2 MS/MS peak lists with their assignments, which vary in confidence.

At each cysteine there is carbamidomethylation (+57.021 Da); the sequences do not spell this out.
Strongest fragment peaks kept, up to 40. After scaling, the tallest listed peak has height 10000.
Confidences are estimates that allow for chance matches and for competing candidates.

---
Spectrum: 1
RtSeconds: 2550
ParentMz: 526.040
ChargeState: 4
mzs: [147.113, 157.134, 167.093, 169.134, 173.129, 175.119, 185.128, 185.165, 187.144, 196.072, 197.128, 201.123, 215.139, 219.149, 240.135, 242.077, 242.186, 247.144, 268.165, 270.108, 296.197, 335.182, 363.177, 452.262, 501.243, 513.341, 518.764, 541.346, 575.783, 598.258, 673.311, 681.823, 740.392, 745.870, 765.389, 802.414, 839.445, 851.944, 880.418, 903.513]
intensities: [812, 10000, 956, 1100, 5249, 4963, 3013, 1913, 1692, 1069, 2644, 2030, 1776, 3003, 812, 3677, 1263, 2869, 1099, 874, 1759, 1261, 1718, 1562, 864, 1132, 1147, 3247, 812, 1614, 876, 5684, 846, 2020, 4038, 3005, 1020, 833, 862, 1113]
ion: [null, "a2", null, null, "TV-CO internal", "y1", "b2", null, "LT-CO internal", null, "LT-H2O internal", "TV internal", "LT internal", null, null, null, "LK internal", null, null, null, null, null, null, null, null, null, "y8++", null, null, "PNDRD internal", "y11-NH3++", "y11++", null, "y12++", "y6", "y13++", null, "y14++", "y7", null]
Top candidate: AILTVLKPNDRDSFNLER
Confidence: medium, 80%
Not ruled out: AILTVLKPDDRNSFNLER [very low, 5%]

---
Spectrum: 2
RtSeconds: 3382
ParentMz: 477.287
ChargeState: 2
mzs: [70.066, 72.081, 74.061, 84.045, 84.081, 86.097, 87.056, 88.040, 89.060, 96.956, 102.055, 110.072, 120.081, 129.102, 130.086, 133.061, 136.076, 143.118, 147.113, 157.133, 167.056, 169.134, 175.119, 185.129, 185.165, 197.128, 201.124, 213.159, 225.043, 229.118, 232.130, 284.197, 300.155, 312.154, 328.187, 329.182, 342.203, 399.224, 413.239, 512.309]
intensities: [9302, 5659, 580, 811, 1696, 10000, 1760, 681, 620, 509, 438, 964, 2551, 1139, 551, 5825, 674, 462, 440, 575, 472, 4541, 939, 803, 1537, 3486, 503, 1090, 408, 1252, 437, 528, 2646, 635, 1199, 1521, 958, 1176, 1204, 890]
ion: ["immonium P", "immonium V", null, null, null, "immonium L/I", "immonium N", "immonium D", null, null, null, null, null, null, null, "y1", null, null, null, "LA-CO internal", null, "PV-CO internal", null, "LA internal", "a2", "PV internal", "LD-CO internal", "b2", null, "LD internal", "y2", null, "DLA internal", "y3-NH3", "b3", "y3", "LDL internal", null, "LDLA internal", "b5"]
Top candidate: VLDLAIPVN
Confidence: low, 50%
Not ruled out: VLDLALPVN [low, 50%]

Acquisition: Cleavage enzyme: trypsin. The experiment used HCD for fragmentation.